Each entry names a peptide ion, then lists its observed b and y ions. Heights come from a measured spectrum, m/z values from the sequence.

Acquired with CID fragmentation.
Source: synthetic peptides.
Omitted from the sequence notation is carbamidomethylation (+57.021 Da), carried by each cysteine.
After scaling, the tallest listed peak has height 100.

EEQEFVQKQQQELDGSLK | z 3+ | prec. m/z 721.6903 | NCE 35
259.092 4 b2
260.197 2 y2
347.229 2 y3
381.206 2 y7++
387.151 4 b3
404.250 15 y4
509.264 14 y9++
516.194 7 b4
519.277 19 y5
573.775 19 b9++
632.361 26 y6
637.341 50 y11++
637.804 42 b10++
663.262 7 b5
701.833 100 b11++
750.904 63 y13++
761.404 30 y7
762.330 19 b6
766.355 5 b12++
822.897 5 b13++
824.439 50 y14++
880.410 50 b14++
888.960 14 y15++
889.463 54 y8
890.389 15 b7
908.921 1 b15++
952.437 4 b16++
952.989 24 y16++
1008.979 4 b17++
1017.521 15 y9
1018.484 8 b8
1145.580 5 y10
1146.543 7 b9
1274.601 2 b10

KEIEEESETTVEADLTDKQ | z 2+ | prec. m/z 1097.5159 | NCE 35
509.756 7 y9++
588.767 2 b10++
604.330 5 y5
629.314 2 b5
702.822 2 b12++
718.841 7 y13++
719.357 2 y6
758.357 5 b6
783.362 2 y14++
790.394 2 y7
845.389 5 b7
847.884 14 y15++
852.397 2 b15++
902.920 5 b16++
919.437 12 y8
960.434 12 b17++
968.947 10 y17++
974.431 10 b8
1018.505 7 y9
1024.481 100 b18++
1033.468 48 y18++
1075.479 26 b9
1119.553 2 y10
1220.600 7 y11
1275.595 10 b11
1349.643 12 y12
1404.638 7 b12
1436.675 7 y13
1475.675 2 b13
1590.702 7 b14
1703.786 5 b15
1804.833 5 b16
1919.860 7 b17
1936.887 5 y17

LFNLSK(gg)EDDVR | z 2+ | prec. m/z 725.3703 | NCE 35
261.160 7 b2
274.187 36 y2
375.203 20 b3
389.214 9 y3
409.232 6 b6++
481.731 6 y7++
488.287 7 b4
504.241 10 y4
531.267 2 b8++
538.273 5 y8++
575.319 6 b5
588.780 1 b9++
595.294 100 y9++
633.284 28 y5
638.314 2 b10++
668.828 28 y10++
817.457 9 b6
875.422 26 y6
946.499 7 b7
962.454 59 y7
1061.526 7 b8
1075.538 17 y8
1176.553 31 b9
1189.581 16 y9
1275.622 6 b10

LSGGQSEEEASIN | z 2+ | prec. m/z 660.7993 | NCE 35
246.145 6 y2
333.177 19 y3
404.214 25 y4
443.225 25 b5
530.257 25 b6
533.257 12 y5
788.342 31 b8
878.374 6 y8
917.385 50 b9
988.422 100 b10
1075.454 88 b11
1188.538 56 b12

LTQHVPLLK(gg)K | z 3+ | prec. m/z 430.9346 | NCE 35
147.113 1 y1
215.139 8 b2
251.671 1 y3++
290.166 11 b5++
338.692 8 b6++
356.739 100 y5++
389.251 12 y2
395.235 9 b7++
406.274 10 y6++
451.777 4 b8++
474.803 4 y7++
480.257 9 b4
502.335 25 y3
538.832 32 y8++
572.846 3 b9++
579.325 24 b5
589.356 47 y9++
615.419 7 y4
676.378 1 b6
712.472 26 y5
789.462 3 b7
811.540 1 y6

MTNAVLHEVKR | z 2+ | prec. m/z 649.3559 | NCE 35
233.095 3 b2
303.214 4 y2
334.696 1 y5++
347.138 6 b3
391.238 1 y6++
402.282 14 y3
418.175 23 b4
440.772 4 y7++
476.290 7 y8++
498.253 1 b9++
517.244 14 b5
531.325 30 y4
533.312 34 y9++
562.300 3 b10++
583.836 26 y10++
630.328 14 b6
668.384 71 y5
767.387 14 b7
781.468 100 y6
880.536 47 y7
896.429 11 b8
951.573 14 y8
995.498 16 b9
1065.616 14 y9
1123.593 23 b10
1166.664 3 y10

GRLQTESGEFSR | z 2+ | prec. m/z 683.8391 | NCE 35
214.130 7 b2
262.151 2 y2
327.214 7 b3
341.661 1 y6++
343.185 2 b6++
409.219 67 y3
415.212 1 b8++
455.272 10 b4
456.707 2 y8++
479.733 2 b9++
520.736 3 y9++
538.262 10 y4
553.267 2 b10++
556.320 5 b5
577.278 2 y10++
595.283 16 y5
596.783 4 b11++
655.328 6 y11++
772.395 9 b7
811.358 24 y7
829.416 10 b8
912.406 52 y8
958.459 100 b9
1040.464 21 y9
1105.527 22 b10
1153.548 36 y10
1192.559 19 b11

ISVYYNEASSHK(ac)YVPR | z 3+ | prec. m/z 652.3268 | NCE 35
201.123 3 b2
272.172 1 y2
300.192 2 b3
421.238 1 y6++
463.255 3 b4
464.754 2 y7++
508.270 5 y8++
534.303 1 y4
543.788 3 y9++
608.309 5 y10++
626.318 2 b5
665.331 8 y11++
704.409 1 y5
746.863 56 y12++
828.394 98 y13++
869.404 2 b7
877.928 100 y14++
921.444 46 y15++

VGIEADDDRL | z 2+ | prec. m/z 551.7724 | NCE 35
270.181 14 b3
288.203 6 y2
399.224 26 b4
403.230 23 y3
417.185 4 y7++
470.261 15 b5
473.727 58 y8++
486.225 37 b9++
502.238 5 y9++
518.257 21 y4
585.288 10 b6
633.284 61 y5
700.315 13 b7
704.321 100 y6
815.342 10 b8
833.364 96 y7
946.448 7 y8
971.443 1 b9
1003.469 18 y9

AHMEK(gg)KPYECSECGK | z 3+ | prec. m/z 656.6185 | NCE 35
209.103 12 b2
340.144 6 b3
364.165 4 y3
420.213 1 b6++
469.186 3 b4
493.208 1 y4
550.271 3 b8++
565.218 8 y9++
580.240 3 y5
614.793 4 b9++
629.266 5 y10++
694.808 1 b10++
711.324 4 b5
740.270 6 y6
750.334 17 y11++
802.845 4 b12++
814.856 10 y12++
839.419 4 b6
869.313 5 y7
880.376 100 y13++
882.861 2 b13++
911.371 3 b14++
1032.376 1 y8
1129.429 11 y9
1257.524 1 y10

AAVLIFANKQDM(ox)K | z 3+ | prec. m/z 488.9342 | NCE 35
143.081 4 b2
242.150 9 b3
294.148 6 y2
355.234 6 b4
390.189 5 y6++
409.175 2 y3
425.708 6 y7++
464.784 2 b9++
468.318 5 b5
499.242 11 y8++
537.234 4 y4
555.784 45 y9++
586.327 3 b11++
612.326 50 y10++
615.386 2 b6
659.845 1 b12++
661.860 100 y11++
686.424 1 b7
697.379 13 y12++
779.372 2 y6
850.409 1 y7
997.477 1 y8

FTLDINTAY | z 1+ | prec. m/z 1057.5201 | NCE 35
468.209 6 y4
477.234 12 b4
581.293 6 y5
590.318 26 b5
696.320 3 y6
704.361 19 b6
805.409 35 b7
809.404 8 y7
876.446 100 b8